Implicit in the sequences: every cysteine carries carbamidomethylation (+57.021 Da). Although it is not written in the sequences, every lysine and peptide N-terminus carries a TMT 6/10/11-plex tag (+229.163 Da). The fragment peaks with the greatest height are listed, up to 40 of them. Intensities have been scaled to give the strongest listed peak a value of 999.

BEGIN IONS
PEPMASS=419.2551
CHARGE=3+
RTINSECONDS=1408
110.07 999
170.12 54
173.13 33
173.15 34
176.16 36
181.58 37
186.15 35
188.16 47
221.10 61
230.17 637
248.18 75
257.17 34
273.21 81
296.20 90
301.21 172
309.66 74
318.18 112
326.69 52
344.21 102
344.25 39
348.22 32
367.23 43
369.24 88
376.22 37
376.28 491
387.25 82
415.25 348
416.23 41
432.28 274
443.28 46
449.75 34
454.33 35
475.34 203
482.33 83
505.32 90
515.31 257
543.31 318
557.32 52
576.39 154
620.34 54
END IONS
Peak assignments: H immonium = 110.07, whole tag = 230.17, y1 = 376.28, b2 = 415.25, b3 = 543.31, a3 = 515.31, y2 = 475.34, b1 = 301.21, y3 = 576.39, a2 = 387.25, a1 = 273.21, y4-H2O++ = 348.22
Match: ANQHTVK, 99%
PTMs: only the fixed ones; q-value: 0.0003; From protein: Y+L amino acid transporter 2 (Slc7a6, Q8BGK6); Position in protein: 19-25; Precursor neutral mass: 1254.743 Da

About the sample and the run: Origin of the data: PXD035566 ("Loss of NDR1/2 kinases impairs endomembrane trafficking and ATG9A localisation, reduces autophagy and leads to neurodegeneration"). The sample was sourced from Mus musculus. Recorded for this sample: strain: C57BL/6J background; material: hippocampus; time: postnatal day 20; extract: total proteome (phospho-enrichment flow-through), high-pH reversed-phase fraction; tmt mix: 5 control and 5 Ndr1/2 double knockout hippocampi; fraction: high-pH fraction 4. Proteolytic enzyme: trypsin. Instrument: Orbitrap Eclipse; fragmentation: HCD.